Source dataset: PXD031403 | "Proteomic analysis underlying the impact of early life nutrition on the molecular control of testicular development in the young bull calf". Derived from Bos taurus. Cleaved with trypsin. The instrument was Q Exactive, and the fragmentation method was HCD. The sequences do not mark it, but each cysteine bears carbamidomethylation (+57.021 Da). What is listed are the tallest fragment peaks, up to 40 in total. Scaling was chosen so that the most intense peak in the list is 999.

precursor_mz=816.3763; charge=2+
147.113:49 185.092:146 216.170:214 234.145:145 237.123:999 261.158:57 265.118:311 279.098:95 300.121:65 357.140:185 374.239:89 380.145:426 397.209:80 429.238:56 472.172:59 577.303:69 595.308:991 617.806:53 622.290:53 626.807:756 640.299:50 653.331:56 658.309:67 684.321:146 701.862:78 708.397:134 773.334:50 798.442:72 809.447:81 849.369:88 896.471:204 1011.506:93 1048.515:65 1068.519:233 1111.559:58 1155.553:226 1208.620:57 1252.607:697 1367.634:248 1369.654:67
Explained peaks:
ion	m/z
y1	147.113
y2	234.145
y3	397.209
y5	595.308
y6	708.397
y7	809.447
y8	896.471
y9	1011.506
y10	1068.519
y11	1155.553
y12	1252.607
y12++	626.807
y13	1367.634
y13++	684.321
b2	265.118
b3	380.145
y5-H2O	577.303
y12-H2O++	617.806
a2	237.123
int. PS	185.092
int. YD	279.098
int. DPS	300.121
int. DPSG	357.140
Candidates, best first: {"TYDPSGDSTLPTYSK": "high"}
Modifications: none
Molecular formula: C71H106N16O28
Precursor mass error: +1.1 ppm
Backbone bonds with an ion: 12 of 14
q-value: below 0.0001
Taxon: Bos taurus
Order not shown by the fragments: T1-Y2, P11-T12